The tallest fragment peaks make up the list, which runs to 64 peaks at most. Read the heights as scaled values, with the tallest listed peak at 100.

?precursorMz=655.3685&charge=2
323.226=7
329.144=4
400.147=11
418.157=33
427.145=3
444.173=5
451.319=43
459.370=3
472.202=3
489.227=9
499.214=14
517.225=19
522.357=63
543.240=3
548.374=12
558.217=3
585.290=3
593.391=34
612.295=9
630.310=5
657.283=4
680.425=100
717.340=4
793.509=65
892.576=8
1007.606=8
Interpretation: NTSDVISAAK(+304.21) (confidence 99%)
PTMs: a TMTpro tag on K10; Molecular formula: C49[13C]7H97N13[15N]2O20; Precursor mass error: +1.1 ppm; Share of listed intensity explained: 90%; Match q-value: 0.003; Species: Homo sapiens; Order not fixed by the main ion series: N1-S3
Assignments: 400.15 b4-H2O | 418.16 b4 | 451.32 y1 | 489.23 a5 | 499.21 b5-H2O | 517.23 b5 | 522.36 y2 | 593.39 y3 | 612.30 b6-H2O | 630.31 b6 | 680.43 y4 | 717.34 b7 | 793.51 y5 | 892.58 y6 | 1007.61 y7

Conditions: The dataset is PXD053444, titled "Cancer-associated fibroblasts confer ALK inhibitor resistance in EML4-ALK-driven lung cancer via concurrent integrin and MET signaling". The sample was sourced from Homo sapiens. Experimental condition: run type: fraction series; extract: whole proteome (no phospho-enrichment); tmt channels: vehicle (DMSO) or ALK inhibitor (AL1), monoculture or coculture with fibroblasts, 4 replicates each; fraction: 05. For digestion, trypsin was used. Measured on Q Exactive.